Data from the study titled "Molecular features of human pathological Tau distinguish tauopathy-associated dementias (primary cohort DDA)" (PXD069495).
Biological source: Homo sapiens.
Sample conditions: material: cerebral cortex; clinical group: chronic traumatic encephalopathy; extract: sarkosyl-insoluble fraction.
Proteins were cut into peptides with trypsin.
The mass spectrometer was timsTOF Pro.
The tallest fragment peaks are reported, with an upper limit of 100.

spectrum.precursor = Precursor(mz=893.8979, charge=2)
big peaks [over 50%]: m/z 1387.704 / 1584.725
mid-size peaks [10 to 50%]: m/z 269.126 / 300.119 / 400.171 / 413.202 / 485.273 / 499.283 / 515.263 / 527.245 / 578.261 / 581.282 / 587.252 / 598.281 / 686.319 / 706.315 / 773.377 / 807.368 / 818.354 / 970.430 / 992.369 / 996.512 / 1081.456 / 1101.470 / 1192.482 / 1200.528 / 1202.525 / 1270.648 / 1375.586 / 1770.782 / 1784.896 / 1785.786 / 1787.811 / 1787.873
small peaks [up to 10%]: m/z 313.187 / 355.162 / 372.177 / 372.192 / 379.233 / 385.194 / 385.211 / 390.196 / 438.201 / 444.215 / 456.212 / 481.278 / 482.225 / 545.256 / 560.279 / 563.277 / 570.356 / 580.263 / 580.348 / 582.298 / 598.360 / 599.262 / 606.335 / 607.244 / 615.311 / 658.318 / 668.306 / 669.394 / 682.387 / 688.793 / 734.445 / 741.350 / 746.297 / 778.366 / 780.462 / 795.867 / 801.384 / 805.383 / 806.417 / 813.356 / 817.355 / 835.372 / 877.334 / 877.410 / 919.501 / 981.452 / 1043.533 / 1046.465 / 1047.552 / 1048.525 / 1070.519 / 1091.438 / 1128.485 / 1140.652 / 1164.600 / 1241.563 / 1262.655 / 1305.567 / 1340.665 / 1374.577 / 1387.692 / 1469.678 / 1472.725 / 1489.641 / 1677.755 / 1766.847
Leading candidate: SDPLC[+71.0371]VMYTQGMENK
Reliability: 0.99
Modified residues: propionamide on C5; Elemental formula: C74H119N19O26S3; Monoisotopic mass: 1785.7736 Da; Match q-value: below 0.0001; Protein match: Copine-5 (CPNE5, Q9HCH3); Location: 43-57; Observed mass: 1785.781 Da; Order not fixed by the main ion series: S1-D2, G11-M12, E13-K15
Ion assignments: b3+ at 300.119 | y3-H2O+ at 372.192 | y3+ at 390.196 | b4+ at 413.202 | y5+ at 578.261 | b5+ at 587.252 | a6+ at 658.318 | b6-H2O+ at 668.306 | b6+ at 686.319 | y6+ at 706.315 | int. PLC[+71.0371]VMY at 778.366 | y7+ at 807.368 | b7+ at 817.355 | y8+ at 970.430 | b9+ at 1081.456 | y9+ at 1101.470 | b10-NH3+ at 1192.482 | y10+ at 1200.528 | y11+ at 1374.577 | y12-H2O+ at 1469.678 | y13+ at 1584.725